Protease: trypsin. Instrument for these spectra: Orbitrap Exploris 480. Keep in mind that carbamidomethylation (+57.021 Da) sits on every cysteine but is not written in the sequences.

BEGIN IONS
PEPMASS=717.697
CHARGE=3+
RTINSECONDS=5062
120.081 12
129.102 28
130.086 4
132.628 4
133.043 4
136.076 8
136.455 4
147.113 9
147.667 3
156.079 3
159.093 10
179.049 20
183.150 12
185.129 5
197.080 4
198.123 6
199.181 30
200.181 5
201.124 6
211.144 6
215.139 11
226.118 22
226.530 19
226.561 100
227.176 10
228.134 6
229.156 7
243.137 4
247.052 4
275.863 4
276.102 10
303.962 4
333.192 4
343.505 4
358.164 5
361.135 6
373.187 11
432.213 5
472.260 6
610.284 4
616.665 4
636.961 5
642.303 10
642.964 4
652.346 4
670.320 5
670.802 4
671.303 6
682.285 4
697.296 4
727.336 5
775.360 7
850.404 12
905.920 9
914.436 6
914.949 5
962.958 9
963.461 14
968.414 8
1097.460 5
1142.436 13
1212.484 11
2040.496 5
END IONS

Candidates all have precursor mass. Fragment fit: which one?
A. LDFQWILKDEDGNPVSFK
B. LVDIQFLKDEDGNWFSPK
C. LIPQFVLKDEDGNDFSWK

Choice C, LIPQFVLKDEDGNDFSWK. Looking at matched b and y ions, we get 2 for A, 1 for B and 11 for C.

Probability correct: 0.99
Fragment assignments: a2 (199.181); y1-H2O (129.102); y16++ 13C (963.461); Imm-F (120.081); y14++ (850.404); internal PQF (373.187); y10 (1212.484); Imm-W (159.093); b2 (227.176); y15-NH3++ (905.920); y16++ (962.958); y1 (147.113); y8 (968.414); y15++ (914.436); internal PQFV (472.260); y11++ 13C (671.303); y9 (1097.460); a2 13C (200.181); y12++ (727.336); y11++ (670.802); y2 (333.192); y1-NH3 (130.086)